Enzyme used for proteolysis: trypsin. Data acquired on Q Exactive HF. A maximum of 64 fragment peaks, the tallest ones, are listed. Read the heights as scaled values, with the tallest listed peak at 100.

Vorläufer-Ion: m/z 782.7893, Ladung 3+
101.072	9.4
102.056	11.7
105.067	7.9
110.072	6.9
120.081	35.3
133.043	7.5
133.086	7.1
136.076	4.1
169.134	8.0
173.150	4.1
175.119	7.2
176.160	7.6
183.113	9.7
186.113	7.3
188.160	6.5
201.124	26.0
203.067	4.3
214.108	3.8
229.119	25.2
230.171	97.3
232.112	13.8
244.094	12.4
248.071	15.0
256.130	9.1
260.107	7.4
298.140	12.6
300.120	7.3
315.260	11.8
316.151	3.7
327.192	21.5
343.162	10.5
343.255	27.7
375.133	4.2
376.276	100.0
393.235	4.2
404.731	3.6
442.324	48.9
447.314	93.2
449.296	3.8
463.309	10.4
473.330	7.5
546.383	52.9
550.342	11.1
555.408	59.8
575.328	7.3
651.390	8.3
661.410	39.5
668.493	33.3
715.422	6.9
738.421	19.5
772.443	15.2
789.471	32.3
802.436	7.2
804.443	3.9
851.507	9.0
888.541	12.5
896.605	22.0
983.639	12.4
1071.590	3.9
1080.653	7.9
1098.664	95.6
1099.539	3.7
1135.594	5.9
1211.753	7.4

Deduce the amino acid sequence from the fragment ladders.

The precursor at m/z 782.7893 with charge 3+ has a neutral mass of 2345.346 Da.

y-ion series, C-terminus onward, starting at 19.018 (water plus a proton):
y1 376.276: +357.258 = K(+229.16)
y2 447.314: +71.038 = A
y3 546.383: +99.069 = V
y4 661.410: +115.027 = D
y5 789.471: +128.061 = Q
y6 888.541: +99.070 = V
y8 1135.594: +247.053 = a gap consistent with C(+57.02) + S
From the end of the y ladder to the whole peptide (MH+): 1210.76 = a gap (residues unknown)

b ladder from the N-terminus, baseline proton = 1.007:
b1 343.255: +342.248 = L/I with the terminal +229.16
b2 442.324: +99.069 = V
b3 555.408: +113.084 = L/I
b4 668.493: +113.085 = L/I
b6 896.605: +228.112 = a gap consistent with D + L/I, or E + V, or M + P
b7 983.639: +87.034 = S
b8 1098.664: +115.025 = D
b9 1211.753: +113.089 = L/I

Sequence with mass gaps: (tmt)-LVLL[gap 228.112]SDL[gap 247.053]VQDVAK(tmt). L is written for L/I.

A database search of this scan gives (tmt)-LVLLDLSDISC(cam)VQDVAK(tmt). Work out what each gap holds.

228.112 = DL (calculated 228.111)
247.053 = SC(cam) (calculated 247.063)
Calculated mass 2345.328 Da; observed 2345.346 Da.

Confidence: almost certain
Fragment matches: 376.276 (y1 +K(tmt)) | 447.314 (y2 +A) | 546.383 (y3 +V) | 661.410 (y4 +D) | 789.471 (y5 +Q) | 888.541 (y6 +V) | 1135.594 (y8 +SC(cam)) | 343.255 (b1 +(tmt)-L) | 442.324 (b2 +V) | 555.408 (b3 +L) | 668.493 (b4 +L) | 896.605 (b6 +DL) | 983.639 (b7 +S) | 1098.664 (b8 +D) | 1211.753 (b9 +I) | 772.443 (y5-NH3) | 1080.653 (b8-H2O) | 315.260 (a1) | 183.113 (internal-LS-H2O) | 201.124 (internal-LS) | 203.067 (internal-SD) | 229.119 (internal-LD) | 232.112 (internal-C(cam)V-CO) | 244.094 (internal-QD) | 248.071 (internal-SC(cam)) | 260.107 (internal-C(cam)V) | 298.140 (internal-DLS-H2O) | 316.151 (internal-DLS) | 343.162 (internal-VQD) | 101.072 (immonium Q) | 133.043 (immonium C(cam)) | 230.171 (whole tag)